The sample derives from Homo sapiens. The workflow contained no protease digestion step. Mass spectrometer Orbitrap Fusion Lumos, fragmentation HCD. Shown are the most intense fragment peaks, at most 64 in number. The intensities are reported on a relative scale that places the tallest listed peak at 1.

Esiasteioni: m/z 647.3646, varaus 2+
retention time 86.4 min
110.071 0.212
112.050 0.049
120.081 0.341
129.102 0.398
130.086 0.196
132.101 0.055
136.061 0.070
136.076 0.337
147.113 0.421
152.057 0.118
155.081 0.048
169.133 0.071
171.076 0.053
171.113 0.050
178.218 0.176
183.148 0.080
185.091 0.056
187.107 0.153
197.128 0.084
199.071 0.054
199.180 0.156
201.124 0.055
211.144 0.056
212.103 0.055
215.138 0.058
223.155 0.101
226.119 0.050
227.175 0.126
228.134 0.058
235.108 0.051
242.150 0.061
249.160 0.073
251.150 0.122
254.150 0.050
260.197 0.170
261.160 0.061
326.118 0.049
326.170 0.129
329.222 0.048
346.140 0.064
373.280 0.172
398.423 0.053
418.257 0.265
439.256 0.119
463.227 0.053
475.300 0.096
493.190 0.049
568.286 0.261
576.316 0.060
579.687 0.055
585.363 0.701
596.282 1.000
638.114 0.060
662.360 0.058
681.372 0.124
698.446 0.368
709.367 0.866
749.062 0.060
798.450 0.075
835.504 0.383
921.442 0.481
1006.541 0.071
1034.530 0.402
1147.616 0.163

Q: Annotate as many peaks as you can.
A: 147.113: y(1), 260.197: y(2), 373.280: y(3), 585.363: y(5), 698.446: y(6), 835.504: y(7), 418.257: y(7)^2, 346.140: b(3), 596.282: b(5), 709.367: b(6), 921.442: b(8), 1034.530: b(9), 1147.616: b(10), 129.102: y(1)-18, 130.086: y(1)-17, 155.081: a(2), 568.286: a(5), 681.372: a(6), 1006.541: a(9), 183.148: internal-IP-28, 199.180: internal-II-28, 211.144: internal-IP, 223.155: internal-LH-28, 227.175: internal-II, 235.108: internal-AY, 251.150: internal-LH, 326.170: internal-IPD, 439.256: internal-IPDI, 463.227: internal-HIPD, 110.071: imm. H, 136.076: imm. Y

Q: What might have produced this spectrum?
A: [Gln->pyro-Glu]-QAYLHIPDIIK (confident, 99%)

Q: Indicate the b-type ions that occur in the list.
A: b3, b5, b6, b8, b9 and b10.

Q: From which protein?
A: Pyruvate carboxylase, mitochondrial (PC, P11498), residues 94 to 104.

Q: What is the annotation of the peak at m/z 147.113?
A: For m/z 147.113, the assignment is y(1): the last residue (K), charge 1+.